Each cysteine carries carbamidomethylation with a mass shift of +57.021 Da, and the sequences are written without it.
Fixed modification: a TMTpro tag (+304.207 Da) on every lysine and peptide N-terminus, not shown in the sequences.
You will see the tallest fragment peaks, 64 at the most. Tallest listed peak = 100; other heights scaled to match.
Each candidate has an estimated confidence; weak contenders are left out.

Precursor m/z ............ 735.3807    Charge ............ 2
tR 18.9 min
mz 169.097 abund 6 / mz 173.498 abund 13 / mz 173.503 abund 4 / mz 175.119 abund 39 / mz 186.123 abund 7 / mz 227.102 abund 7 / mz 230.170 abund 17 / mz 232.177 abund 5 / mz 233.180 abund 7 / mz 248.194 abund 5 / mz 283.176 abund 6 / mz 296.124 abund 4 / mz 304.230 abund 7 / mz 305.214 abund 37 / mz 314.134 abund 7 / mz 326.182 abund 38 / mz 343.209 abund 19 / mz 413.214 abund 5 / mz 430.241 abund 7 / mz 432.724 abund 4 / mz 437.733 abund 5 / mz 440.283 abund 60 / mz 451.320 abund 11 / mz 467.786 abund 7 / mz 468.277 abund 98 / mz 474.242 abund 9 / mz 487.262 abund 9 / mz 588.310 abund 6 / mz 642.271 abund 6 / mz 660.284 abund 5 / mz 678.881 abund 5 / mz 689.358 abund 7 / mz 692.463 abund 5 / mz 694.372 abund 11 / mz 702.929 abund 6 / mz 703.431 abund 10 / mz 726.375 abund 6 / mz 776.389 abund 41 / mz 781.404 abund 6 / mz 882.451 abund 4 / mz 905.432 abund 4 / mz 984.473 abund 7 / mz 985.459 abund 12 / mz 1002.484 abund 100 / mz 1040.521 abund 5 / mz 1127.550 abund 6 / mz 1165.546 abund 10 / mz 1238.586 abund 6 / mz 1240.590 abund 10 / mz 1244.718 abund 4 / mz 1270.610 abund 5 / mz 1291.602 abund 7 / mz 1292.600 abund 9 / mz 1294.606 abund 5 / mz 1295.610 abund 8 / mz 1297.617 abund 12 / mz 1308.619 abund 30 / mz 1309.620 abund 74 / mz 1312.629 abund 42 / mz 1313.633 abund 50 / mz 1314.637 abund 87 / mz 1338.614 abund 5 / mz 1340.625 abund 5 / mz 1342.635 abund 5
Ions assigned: 175.119 (y1); 343.209 (y3); 430.241 (y4); 487.262 (y5); 588.310 (y6); 689.358 (y7); 776.389 (y8); 905.432 (y9); 1002.484 (y10); 468.277 (b1); 694.372 (b3); 781.404 (b4); 882.451 (b5); 1040.521 (b7); 1127.550 (b8); 326.182 (y3-NH3); 413.214 (y4-NH3); 984.473 (y10-H2O); 985.459 (y10-NH3); 440.283 (a1); 726.375 (prec-H2O²⁺); 169.097 (int. PA); 227.102 (int. PE); 296.124 (int. PES-H2O); 314.134 (int. PES); 305.214 (tag ion)
Candidates, best first:
1. YPESTTGSPAR, 99%
PTMs: only the fixed ones | Chemical formula: C57[13C]7H101N15[15N]2O22 | Theoretical neutral mass: 1468.7483 Da | Precursor error: -1.0 ppm | Bonds covered: 9 of 10 | Protein's organism: Rattus norvegicus | Measured neutral mass: 1468.747 Da | Stretches of unproven order: P9-A10

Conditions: Biological source: Rattus norvegicus. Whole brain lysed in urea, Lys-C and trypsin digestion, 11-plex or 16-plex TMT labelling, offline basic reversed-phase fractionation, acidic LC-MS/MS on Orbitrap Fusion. Sample conditions: material: whole brain. Enzymatic digestion was performed using trypsin. The measurements used Orbitrap Fusion as the mass spectrometer and HCD for fragmentation.